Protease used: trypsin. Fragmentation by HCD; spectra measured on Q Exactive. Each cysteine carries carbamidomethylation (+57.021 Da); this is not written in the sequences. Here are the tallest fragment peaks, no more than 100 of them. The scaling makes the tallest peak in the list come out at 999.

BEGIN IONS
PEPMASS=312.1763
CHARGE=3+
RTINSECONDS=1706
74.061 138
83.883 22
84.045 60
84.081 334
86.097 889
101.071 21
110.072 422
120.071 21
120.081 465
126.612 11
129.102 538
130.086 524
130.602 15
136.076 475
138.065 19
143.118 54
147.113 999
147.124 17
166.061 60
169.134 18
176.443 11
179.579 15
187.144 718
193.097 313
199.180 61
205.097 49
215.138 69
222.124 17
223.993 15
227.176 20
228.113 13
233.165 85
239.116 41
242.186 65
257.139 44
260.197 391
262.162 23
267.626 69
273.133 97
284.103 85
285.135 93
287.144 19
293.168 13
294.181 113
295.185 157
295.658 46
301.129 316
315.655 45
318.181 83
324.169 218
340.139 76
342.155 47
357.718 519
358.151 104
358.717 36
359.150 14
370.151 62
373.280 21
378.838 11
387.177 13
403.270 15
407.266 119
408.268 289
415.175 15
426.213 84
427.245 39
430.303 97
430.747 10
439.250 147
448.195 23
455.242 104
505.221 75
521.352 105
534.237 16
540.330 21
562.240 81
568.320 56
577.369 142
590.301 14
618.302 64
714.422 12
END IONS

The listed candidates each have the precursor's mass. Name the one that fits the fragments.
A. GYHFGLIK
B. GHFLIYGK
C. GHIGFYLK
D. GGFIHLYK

Result: A, GYHFGLIK.

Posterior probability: 0.99
Labelled peaks: 74.061 = y1²⁺, 84.081 = immonium K-NH3, 86.097 = immonium L/I, 110.072 = immonium H, 120.081 = immonium F, 129.102 = y1-H2O, 130.086 = y1-NH3, 130.602 = y2²⁺, 136.076 = immonium Y, 147.113 = y1, 179.579 = b3²⁺, 187.144 = y3²⁺, 193.097 = a2, 199.180 = int LI-CO, 205.097 = int FG, 227.176 = int LI, 242.186 = y2-H2O, 257.139 = int HF-CO, 260.197 = y2, 273.133 = int YH-CO, 285.135 = int HF, 293.168 = y7³⁺, 301.129 = int YH, 318.181 = int FGL, 340.139 = b3-H2O, 342.155 = int HFG, 357.718 = y6²⁺, 358.151 = b3, 373.280 = y3, 430.303 = y4, 439.250 = y7²⁺, 448.195 = int YHF, 455.242 = int HFGL, 505.221 = b4, 562.240 = b5, 577.369 = y5, 714.422 = y6